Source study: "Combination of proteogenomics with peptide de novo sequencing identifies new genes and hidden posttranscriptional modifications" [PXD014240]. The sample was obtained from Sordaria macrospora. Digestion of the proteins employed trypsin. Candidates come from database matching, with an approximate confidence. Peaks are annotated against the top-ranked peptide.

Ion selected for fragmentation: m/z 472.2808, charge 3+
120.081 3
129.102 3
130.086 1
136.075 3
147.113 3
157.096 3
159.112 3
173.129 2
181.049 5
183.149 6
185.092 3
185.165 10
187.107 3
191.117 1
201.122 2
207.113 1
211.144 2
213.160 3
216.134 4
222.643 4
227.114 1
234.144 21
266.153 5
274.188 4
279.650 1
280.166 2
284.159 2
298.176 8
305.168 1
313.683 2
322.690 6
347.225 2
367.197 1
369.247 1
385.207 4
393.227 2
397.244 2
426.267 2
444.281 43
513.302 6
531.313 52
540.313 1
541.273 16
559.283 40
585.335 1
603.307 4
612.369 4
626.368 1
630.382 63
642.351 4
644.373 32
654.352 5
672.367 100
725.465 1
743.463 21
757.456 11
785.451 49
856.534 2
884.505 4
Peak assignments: 147.113 (y(1) +K), 234.144 (y(2) +S), 347.225 (y(3) +I), 444.281 (y(4) +P), 222.643 (y(4)²⁺), 531.313 (y(5) +S), 630.382 (y(6) +V), 743.463 (y(7) +L), 559.283 (b(5)), 672.367 (b(6) +L), 785.451 (b(7) +L), 393.227 (b(7)²⁺), 129.102 (y(1)-H2O), 130.086 (y(1)-NH3), 216.134 (y(2)-H2O), 426.267 (y(4)-H2O), 513.302 (y(5)-H2O), 612.369 (y(6)-H2O), 227.114 (b(2)-NH3), 541.273 (b(5)-H2O), 654.352 (b(6)-H2O), 644.373 (a(6)), 757.456 (a(7)), 157.096 (int. SP-CO), 159.112 (int. VS-CO), 173.129 (int. SL-CO), 183.149 (int. PI-CO), 185.092 (int. SP), 185.165 (int. LV-CO), 187.107 (int. VS), 201.122 (int. SL), 211.144 (int. PI), 213.160 (int. LV), 280.166 (int. SPI-H2O), 284.159 (int. VSP), 298.176 (int. SPI), 385.207 (int. SPIS), 397.244 (int. LVSP)
Assignment: SRVESLLVSPISK
Reliability: 99%
Modifications: none
Formula: C62H111N17O20
Cleavages seen: 8 of 12
Protein match: RNA helicase (SMACR_02354, A0A8S8ZYB8)
Order taken from the database: S1-S5